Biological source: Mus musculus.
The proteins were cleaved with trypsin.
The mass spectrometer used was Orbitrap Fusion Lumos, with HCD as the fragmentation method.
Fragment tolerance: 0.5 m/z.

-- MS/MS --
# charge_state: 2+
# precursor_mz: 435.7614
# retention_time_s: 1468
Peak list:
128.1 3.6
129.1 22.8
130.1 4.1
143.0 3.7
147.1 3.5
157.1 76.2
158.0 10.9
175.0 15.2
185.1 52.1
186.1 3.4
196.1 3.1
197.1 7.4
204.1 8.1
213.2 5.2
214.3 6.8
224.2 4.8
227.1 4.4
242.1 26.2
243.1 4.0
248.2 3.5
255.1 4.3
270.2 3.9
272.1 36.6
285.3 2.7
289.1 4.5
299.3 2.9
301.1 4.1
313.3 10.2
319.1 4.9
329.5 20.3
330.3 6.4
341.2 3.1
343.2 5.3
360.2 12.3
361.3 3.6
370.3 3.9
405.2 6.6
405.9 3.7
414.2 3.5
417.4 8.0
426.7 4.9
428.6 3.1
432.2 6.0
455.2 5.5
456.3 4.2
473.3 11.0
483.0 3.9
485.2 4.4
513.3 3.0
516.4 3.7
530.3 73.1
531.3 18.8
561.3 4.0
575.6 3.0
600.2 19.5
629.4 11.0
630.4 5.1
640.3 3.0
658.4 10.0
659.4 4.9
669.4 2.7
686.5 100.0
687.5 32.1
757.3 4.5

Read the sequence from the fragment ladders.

Precursor neutral mass is 869.508 Da (m/z 435.7614, charge state 2+).

The y ions, taken from the C-terminus, build up from water plus a proton (19.018):
y1 175.0: +156.0 = R
y2 289.1: +114.1 = N
y3 360.2: +71.1 = A
y4 473.3: +113.1 = L/I
y5 530.3: +57.0 = G
y6 629.4: +99.1 = V
y7 686.5: +57.1 = G
From the final y ion to the whole peptide (MH+): 184.0 = a gap that may be A + L/I, or P + S (this step gives no order)

For the b series, read from the N-terminus and start from a proton (1.007):
b2 185.1: +184.1 = a gap that may be A + L/I, or P + S (this step gives no order)
b3 242.1: +57.0 = G
b4 341.2: +99.1 = V

Result: [184.1 Da]GVGLANR, incomplete where a mass is shown. Any L could be I.

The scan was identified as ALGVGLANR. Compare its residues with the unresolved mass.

184.1 Da is AL, whose residues add up to 184.121.
The peptide's calculated mass is 869.508 Da.

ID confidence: 0.99
Identified fragments: y1 = 175.0; y2 = 289.1; y3 = 360.2; y4 = 473.3; y5 = 530.3; y6 = 629.4; y7 = 686.5; b2 = 185.1; b3 = 242.1; b4 = 341.2; y2-NH3 = 272.1; y3-NH3 = 343.2; y5-NH3 = 513.3; y7-NH3 = 669.4; b3-H2O = 224.2; a2 = 157.1; a4 = 313.3; a5 = 370.3; y3 M+1 = 361.3; y5 M+1 = 531.3; y6 M+1 = 630.4; y7 M+1 = 687.5